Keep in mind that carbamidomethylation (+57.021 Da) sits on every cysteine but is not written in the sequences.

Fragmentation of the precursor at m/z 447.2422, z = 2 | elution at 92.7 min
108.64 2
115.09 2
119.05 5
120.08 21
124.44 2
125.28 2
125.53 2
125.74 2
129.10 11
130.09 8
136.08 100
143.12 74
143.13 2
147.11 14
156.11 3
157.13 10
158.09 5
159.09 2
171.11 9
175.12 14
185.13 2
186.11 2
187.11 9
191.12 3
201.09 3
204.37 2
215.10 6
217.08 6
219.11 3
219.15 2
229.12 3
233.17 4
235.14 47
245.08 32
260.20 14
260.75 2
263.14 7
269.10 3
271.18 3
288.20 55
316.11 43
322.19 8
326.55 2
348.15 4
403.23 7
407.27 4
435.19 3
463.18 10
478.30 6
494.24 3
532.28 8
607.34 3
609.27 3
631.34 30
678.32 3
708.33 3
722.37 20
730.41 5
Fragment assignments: imm. Y at 136.08; y1-NH3+ at 158.09; y1+ at 175.12; internal-ED-CO at 217.08; internal-VE at 229.12; a2+ at 235.14; internal-ED at 245.08; b2+ at 263.14; y2-NH3+ at 271.18; y2+ at 288.20; y3+ at 403.23; y4+ at 532.28; y5+ at 631.34; y6+ at 730.41
Sequences that fit:
  YVVEDLR, 99%
Modified residues: none | Formula: C40H64N10O13 | Explained intensity: 48% | Bond coverage: 6 of 6 | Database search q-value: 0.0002 | Observed mass: 892.470 Da
Probably co-isolated: AVDEAFIK [z=2] - y1+ at 147.11; b2+ at 171.11; y2+ at 260.20; y3+ at 407.27; y4+ at 478.30; y5+ at 607.34; y6+ at 722.37

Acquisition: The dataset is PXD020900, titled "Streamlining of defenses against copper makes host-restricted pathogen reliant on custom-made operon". Sample origin: Bordetella bronchiseptica. Recorded for this sample: material: cells; medium: Stainer-Scholte medium. Proteins were proteolysed with trypsin. Note that the instrument was Q Exactive.